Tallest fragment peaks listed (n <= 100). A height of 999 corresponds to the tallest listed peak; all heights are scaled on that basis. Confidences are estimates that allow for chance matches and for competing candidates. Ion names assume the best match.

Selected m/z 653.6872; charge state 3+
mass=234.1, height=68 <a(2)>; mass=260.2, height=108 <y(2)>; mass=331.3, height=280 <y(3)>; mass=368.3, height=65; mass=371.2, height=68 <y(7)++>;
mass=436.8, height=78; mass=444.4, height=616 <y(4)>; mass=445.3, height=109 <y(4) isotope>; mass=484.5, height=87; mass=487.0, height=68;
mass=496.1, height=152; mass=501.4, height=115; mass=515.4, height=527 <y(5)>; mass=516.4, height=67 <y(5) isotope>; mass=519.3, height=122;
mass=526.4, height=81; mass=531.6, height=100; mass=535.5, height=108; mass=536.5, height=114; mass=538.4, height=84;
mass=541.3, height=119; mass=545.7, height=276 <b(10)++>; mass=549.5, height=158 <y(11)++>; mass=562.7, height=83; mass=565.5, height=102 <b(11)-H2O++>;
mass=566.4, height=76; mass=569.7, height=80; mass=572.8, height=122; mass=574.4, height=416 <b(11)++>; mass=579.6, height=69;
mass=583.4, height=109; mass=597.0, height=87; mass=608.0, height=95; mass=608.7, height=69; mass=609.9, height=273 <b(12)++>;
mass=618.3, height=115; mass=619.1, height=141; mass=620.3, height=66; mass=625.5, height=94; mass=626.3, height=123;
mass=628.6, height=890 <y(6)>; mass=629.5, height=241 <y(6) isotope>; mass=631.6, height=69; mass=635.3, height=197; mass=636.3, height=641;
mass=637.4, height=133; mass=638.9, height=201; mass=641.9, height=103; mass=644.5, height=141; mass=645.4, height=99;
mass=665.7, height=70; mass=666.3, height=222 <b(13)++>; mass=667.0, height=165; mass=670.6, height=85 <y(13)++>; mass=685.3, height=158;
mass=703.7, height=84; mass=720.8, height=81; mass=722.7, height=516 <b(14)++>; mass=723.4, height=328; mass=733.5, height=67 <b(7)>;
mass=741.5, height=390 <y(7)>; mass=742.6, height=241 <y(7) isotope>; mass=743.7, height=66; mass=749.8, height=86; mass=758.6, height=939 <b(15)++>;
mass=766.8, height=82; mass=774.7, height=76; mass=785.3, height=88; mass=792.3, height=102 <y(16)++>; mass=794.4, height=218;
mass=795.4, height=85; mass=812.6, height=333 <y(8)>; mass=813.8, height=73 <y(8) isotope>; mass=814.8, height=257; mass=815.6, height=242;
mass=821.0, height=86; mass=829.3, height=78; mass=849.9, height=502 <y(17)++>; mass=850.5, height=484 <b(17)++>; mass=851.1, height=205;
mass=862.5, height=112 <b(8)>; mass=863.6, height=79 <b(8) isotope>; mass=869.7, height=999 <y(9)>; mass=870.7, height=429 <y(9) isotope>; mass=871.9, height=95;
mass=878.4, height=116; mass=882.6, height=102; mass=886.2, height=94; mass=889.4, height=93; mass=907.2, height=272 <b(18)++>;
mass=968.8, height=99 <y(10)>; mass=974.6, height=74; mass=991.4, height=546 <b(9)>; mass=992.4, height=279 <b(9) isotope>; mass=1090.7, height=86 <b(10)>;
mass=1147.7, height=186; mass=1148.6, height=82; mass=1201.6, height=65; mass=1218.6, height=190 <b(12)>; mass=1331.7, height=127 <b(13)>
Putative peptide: [Carbamidomethyl]-GFDGDALEEVGAIIALALK
Probability: 0.70
Lower-ranked matches: anything else (0.30)
Precursor neutral mass: 1958.040 Da

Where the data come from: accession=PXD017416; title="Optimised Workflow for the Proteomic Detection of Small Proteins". The specimen is from Bacillus subtilis subsp. subtilis str. 168. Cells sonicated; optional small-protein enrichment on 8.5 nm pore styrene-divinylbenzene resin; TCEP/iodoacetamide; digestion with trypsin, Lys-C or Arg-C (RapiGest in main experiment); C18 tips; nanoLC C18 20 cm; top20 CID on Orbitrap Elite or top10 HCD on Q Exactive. Sample conditions: strain: 168 trp+; material: cells; extract: trypsin digest; method: LTQ Orbitrap Elite, CID. Enzyme used for proteolysis: trypsin. Peptide fragmentation: CID. Fragment masses are of low resolution, good to about 0.5 m/z.